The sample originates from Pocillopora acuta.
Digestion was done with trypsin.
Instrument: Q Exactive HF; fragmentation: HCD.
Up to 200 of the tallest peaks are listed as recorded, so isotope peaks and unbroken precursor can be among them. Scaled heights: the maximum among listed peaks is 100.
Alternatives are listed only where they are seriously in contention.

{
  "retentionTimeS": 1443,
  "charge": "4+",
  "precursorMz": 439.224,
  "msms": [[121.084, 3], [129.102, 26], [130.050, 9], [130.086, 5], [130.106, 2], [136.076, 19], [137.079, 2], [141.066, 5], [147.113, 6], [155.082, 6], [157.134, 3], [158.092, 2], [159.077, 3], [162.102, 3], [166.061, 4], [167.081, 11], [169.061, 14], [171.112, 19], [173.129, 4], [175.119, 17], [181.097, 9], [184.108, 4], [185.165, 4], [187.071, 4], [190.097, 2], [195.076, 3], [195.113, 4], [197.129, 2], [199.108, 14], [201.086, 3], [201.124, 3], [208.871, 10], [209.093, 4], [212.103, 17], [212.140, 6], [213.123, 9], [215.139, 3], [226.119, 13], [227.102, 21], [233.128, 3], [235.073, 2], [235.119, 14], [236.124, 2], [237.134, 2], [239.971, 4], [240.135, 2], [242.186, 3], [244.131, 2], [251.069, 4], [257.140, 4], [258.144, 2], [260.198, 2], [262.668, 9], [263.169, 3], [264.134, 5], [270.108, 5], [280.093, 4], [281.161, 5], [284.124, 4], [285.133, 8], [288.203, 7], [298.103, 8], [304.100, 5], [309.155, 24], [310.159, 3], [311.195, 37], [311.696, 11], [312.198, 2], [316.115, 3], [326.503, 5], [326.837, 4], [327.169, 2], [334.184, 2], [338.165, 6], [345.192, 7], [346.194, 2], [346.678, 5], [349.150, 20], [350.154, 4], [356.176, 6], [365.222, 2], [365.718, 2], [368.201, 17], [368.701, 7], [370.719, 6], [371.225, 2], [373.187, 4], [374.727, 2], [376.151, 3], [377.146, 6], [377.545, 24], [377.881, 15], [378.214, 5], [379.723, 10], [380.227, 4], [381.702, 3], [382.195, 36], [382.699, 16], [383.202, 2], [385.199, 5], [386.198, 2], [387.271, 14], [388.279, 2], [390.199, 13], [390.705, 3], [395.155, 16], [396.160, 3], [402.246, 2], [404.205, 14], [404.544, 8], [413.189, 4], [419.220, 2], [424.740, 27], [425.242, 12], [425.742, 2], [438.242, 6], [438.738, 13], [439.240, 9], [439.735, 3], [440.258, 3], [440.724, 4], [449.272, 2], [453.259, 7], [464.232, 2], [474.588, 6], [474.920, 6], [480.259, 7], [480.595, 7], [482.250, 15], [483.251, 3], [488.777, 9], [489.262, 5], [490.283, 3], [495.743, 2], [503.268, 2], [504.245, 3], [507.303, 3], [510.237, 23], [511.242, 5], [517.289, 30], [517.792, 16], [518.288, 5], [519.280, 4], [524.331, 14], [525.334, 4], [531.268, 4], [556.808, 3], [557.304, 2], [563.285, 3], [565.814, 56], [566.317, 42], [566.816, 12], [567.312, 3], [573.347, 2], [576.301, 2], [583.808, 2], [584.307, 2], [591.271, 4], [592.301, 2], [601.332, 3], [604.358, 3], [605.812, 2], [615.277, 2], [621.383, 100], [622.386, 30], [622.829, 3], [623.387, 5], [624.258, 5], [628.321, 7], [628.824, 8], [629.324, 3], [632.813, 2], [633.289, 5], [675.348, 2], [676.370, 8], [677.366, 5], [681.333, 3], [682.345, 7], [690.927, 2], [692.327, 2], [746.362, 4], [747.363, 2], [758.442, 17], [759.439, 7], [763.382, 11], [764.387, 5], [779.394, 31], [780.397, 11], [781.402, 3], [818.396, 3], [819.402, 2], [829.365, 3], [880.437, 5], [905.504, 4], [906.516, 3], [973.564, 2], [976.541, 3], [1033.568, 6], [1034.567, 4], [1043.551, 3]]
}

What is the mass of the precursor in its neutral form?
Mass (neutral) 1752.867 Da, computed as (m/z − 1.00728) × 4.

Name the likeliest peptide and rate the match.
EGEPPNPGAFHPHVLR (99%)

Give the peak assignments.
175.119: y1 | 288.203: y2 | 387.271: y3 | 524.331: y4 | 262.668: y4++ | 621.383: y5 | 311.195: y5++ | 758.442: y6 | 379.723: y6++ | 905.504: y7 | 453.259: y7++ | 976.541: y8 | 488.777: y8++ | 1033.568: y9 | 517.289: y9++ | 345.192: y9+++ | 565.814: y10++ | 377.545: y10+++ | 622.829: y11++ | 480.259: y13+++ | 187.071: b2 | 316.115: b3 | 624.258: b6 | 158.092: y1-NH3 | 507.303: y4-NH3 | 604.358: y5-NH3 | 169.061: b2-H2O | 298.103: b3-H2O | 395.155: b4-H2O | 159.077: a2 | 226.119: int PGA | 284.124: int GEP | 309.155: int PPN | 334.184: int PHV | 373.187: int PGAF | 263.169: y4++ 13C | 310.159: int PPN 13C | 311.696: y5++ 13C | 312.198: y5++ 13C2 | 377.881: y10+++ 13C | 378.214: y10+++ 13C2 | 380.227: y6++ 13C | 396.160: b4-H2O 13C | 480.595: y13+++ 13C | 517.792: y9++ 13C | 525.334: y4 13C | 566.317: y10++ 13C | 566.816: y10++ 13C2 | 567.312: y10++ 13C3 | 622.386: y5 13C | 623.387: y5 13C2 | 759.439: y6 13C | 1034.567: y9 13C

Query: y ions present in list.
y1, y2, y3, y4, y5, y6, y7, y8, y9, y10, y11 and y13.